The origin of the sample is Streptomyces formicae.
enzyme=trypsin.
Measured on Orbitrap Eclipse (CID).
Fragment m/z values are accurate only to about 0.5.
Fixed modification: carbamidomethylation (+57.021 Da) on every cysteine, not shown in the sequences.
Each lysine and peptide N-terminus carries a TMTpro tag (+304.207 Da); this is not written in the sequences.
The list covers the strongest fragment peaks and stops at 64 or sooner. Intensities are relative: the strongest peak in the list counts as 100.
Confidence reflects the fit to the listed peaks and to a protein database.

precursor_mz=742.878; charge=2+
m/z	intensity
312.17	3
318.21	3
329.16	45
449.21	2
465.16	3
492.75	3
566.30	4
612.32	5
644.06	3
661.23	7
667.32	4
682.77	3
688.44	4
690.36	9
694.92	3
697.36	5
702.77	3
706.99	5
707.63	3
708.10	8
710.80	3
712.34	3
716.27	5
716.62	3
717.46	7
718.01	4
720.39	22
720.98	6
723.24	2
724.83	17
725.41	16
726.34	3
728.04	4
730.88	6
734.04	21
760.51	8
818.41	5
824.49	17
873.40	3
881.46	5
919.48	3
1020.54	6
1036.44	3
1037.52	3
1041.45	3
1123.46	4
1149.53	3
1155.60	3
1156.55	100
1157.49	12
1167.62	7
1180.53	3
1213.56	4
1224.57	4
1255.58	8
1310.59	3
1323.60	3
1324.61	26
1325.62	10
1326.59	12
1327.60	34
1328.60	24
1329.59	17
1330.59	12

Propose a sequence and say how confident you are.
- GSYLVGCDGPR	almost certain, 99%

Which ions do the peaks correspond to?
y3-NH3 at 312.17 | y3 at 329.16 | b2 at 449.21 | b3 at 612.32 | y6 at 661.23 | a4 at 697.36 | b4 at 725.41 | b4 iso1 at 726.34 | precursor-H2O++ at 734.04 | b5 at 824.49 | y8 at 873.40 | b6 at 881.46 | y9 at 1036.44 | b7 at 1041.45 | y10 at 1123.46 | b8 at 1156.55 | b8 iso1 at 1157.49 | b9 at 1213.56 | b10 at 1310.59